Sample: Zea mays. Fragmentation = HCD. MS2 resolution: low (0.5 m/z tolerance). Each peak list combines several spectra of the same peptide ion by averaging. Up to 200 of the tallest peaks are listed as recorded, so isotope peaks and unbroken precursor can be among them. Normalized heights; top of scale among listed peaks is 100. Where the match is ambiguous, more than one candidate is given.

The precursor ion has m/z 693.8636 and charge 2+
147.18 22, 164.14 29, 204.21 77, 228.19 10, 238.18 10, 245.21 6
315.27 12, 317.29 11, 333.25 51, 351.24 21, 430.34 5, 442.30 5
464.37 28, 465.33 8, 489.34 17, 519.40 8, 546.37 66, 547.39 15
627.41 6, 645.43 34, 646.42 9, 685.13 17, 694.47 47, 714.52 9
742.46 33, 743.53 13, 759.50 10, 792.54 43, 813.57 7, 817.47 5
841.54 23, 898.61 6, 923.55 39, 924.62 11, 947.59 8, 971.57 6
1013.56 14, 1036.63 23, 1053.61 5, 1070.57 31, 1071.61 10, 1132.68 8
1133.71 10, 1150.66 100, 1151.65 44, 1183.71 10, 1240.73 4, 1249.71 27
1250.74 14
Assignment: HVNLMFVGDGIGK
P(correct): 0.99
Modifications: none
Theoretical neutral mass: 1385.7126 Da
Matched intensity: 83%
Residues whose order the peaks leave open: none
Ion assignments: y1 147.18, y2 204.21, y3 317.29, b3-H2O 333.25, b3 351.24, b4 464.37, b4 iso1 465.33, y5 489.34, y6 546.37, y6 iso1 547.39, y7-H2O 627.41, y7 645.43, y7 iso1 646.42, p-H2O^2 685.13, b6 742.46, b6 iso1 743.53, y8 792.54, a7 813.57, b7 841.54, b8 898.61, y9 923.55, y9 iso1 924.62, b9 1013.56, y10 1036.63, b10-NH3 1053.61, b10 1070.57, b10 iso1 1071.61, y11-H2O 1132.68, y11-NH3 1133.71, y11 1150.66, y11 iso1 1151.65, b11 1183.71, b12 1240.73, y12 1249.71, y12 iso1 1250.74